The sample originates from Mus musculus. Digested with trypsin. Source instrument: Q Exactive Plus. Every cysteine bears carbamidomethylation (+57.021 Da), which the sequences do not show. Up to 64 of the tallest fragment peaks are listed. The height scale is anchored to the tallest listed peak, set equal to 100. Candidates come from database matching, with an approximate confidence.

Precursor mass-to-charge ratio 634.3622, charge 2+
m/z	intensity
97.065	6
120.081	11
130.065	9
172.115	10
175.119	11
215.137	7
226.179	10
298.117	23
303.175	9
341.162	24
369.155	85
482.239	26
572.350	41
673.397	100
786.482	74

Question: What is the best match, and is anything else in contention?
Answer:
  [Gln->pyro-Glu]-QWALLTGLVGAR (very high)

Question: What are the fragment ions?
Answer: 175.119 is y1, 215.137 is int LT, 298.117 is b2, 303.175 is y3, 341.162 is a3, 369.155 is b3, 482.239 is b4, 572.350 is y6, 673.397 is y7, 786.482 is y8

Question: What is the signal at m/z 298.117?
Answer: m/z 298.117 is labelled b2, which refers to the first 2 residues (QW), charge 1+.